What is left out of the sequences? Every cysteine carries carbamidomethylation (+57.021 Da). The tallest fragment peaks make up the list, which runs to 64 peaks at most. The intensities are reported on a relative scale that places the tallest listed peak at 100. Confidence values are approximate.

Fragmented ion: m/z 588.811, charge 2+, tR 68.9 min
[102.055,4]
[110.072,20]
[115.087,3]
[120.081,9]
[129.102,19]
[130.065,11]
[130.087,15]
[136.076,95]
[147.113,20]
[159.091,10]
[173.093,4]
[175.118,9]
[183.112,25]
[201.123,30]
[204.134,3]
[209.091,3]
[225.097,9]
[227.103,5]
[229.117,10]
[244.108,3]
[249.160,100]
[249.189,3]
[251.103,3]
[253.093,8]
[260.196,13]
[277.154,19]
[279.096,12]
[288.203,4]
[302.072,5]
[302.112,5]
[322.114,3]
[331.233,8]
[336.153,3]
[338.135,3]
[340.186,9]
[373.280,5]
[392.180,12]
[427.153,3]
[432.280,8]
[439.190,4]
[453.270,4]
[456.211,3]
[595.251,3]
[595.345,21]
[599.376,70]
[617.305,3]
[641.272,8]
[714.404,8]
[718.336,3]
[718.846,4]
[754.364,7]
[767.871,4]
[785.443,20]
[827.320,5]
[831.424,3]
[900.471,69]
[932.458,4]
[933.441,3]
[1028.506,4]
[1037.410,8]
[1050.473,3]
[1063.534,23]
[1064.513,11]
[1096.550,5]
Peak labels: {"y1": 147.113, "y2": 260.196, "y3": 373.280, "y5": 599.376, "y6": 714.404, "y7": 785.443, "y8": 900.471, "y9": 1063.534, "b2": 277.154, "b3": 392.180, "y1-H2O": 129.102, "y1-NH3": 130.087, "a2": 249.160, "int(PE-H2O)": 209.091, "int(PE)": 227.103, "int(YD-CO)": 251.103, "int(YD)": 279.096, "int(PEL)": 340.186, "int(PELL)": 453.270, "immonium E": 102.055, "immonium Y": 136.076}
Assignment: LYDADPELLK
ID confidence: 0.99
Next best: none found
Chemical formula: C54H85N11O18; Calculated monoisotopic mass: 1175.6074 Da; Backbone bonds with an ion: 8 of 9; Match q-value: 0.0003; Observed mass: 1175.607 Da
Probable second peptide in the scan: EVVDSHSDADIYTALK [z=3] - b2 229.117, y3 331.233, y4 432.280, y5 595.345, y10 1096.550

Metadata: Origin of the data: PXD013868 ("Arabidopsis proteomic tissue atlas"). The biological source of the sample is Arabidopsis thaliana. Experimental condition: strain: Columbia-0; genotype: wild type. Enzymatic digestion was performed using trypsin. Which instrument and fragmentation? Q Exactive HF and HCD.